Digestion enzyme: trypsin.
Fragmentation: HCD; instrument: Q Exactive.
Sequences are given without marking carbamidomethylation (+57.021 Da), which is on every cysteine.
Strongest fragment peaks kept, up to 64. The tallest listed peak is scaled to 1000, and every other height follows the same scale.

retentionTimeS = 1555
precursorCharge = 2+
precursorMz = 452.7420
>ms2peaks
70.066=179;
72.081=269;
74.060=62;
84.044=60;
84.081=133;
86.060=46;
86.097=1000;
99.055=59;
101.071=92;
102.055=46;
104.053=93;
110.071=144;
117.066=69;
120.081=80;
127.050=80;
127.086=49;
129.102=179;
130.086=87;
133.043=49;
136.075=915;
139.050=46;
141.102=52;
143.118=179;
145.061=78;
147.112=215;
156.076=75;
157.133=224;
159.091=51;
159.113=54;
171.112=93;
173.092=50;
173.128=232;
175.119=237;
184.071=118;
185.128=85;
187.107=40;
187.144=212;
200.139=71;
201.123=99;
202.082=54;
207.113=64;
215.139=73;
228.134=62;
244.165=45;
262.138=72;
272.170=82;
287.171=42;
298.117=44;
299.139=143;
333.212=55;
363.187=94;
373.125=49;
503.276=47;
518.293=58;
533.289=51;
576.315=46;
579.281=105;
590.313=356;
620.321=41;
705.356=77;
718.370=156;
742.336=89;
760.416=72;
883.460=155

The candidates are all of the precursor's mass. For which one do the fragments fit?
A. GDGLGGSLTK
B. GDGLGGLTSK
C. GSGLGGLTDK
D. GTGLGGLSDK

C = GSGLGGLTDK.

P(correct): 99%
Identified fragments:
86.097 L/I immonium
590.313 y6
147.112 y1
129.102 y1-H2O
84.081 K-NH3 immonium
184.071 b3-H2O
363.187 y3
130.086 y1-NH3
127.050 b2-H2O
145.061 b2
262.138 y2
760.416 y8
117.066 a2
228.134 internal GLG
74.060 T immonium
202.082 b3
533.289 y5